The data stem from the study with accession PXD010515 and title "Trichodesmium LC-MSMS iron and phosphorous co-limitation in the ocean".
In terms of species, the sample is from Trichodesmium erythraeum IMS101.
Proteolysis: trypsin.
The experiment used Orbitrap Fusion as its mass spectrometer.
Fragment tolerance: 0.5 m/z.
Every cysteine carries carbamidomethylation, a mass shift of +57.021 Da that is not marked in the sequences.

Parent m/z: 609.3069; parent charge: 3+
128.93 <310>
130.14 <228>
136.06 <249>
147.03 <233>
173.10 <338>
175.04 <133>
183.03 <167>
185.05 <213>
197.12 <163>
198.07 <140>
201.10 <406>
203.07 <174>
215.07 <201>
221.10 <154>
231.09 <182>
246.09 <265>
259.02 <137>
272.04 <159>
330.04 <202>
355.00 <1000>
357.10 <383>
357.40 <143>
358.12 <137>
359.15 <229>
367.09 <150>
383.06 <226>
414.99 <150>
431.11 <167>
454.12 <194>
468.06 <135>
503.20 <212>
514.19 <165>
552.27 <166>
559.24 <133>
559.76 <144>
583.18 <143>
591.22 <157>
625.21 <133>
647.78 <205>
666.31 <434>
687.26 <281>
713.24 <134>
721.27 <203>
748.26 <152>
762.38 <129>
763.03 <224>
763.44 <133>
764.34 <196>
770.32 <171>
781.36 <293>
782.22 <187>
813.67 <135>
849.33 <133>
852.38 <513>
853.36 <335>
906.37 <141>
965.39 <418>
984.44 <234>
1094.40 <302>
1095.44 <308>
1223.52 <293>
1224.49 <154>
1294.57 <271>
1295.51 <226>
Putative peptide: LSTTEAEELADYKEVK (0.99)
Modified residues: none | Theoretical neutral mass: 1824.8993 Da | Error: -0.2 ppm | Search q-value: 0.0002 | Protein: HAD-superfamily hydrolase, subfamily IA, variant 3 (Tery_2465, Q111Z8) | Protein positions: 60-75 | Measured neutral mass: 1824.899 Da | Stretches of unproven order: L1-S2, T4-E5, K13-E14
Annotation:
128.93 <310> = y(1)-H2O
130.14 <228> = none
136.06 <249> = immonium Y
147.03 <233> = y(1)
173.10 <338> = a(2)
175.04 <133> = none
183.03 <167> = b(2)-H2O
185.05 <213> = none
197.12 <163> = none
198.07 <140> = none
201.10 <406> = b(2)
203.07 <174> = none
215.07 <201> = none
221.10 <154> = none
231.09 <182> = none
246.09 <265> = y(2)
259.02 <137> = none
272.04 <159> = none
330.04 <202> = none
355.00 <1000> = none
357.10 <383> = y(3)-H2O
357.40 <143> = none
358.12 <137> = none
359.15 <229> = none
367.09 <150> = none
383.06 <226> = none
414.99 <150> = none
431.11 <167> = b(8) 2+
454.12 <194> = none
468.06 <135> = none
503.20 <212> = y(4)
514.19 <165> = b(5)-H2O or b(10)-H2O 2+
552.27 <166> = none
559.24 <133> = none
559.76 <144> = none
583.18 <143> = none
591.22 <157> = none
625.21 <133> = none
647.78 <205> = y(11) 2+
666.31 <434> = y(5)
687.26 <281> = none
713.24 <134> = none
721.27 <203> = none
748.26 <152> = none
762.38 <129> = none
763.03 <224> = y(13) 2+
763.44 <133> = none
764.34 <196> = y(6)-NH3
770.32 <171> = none
781.36 <293> = y(6)
782.22 <187> = y(6) iso1
813.67 <135> = y(14) 2+
849.33 <133> = none
852.38 <513> = y(7)
853.36 <335> = y(7) iso1
906.37 <141> = none
965.39 <418> = y(8)
984.44 <234> = none
1094.40 <302> = y(9)
1095.44 <308> = none
1223.52 <293> = y(10)
1224.49 <154> = y(10) iso1
1294.57 <271> = y(11)
1295.51 <226> = y(11) iso1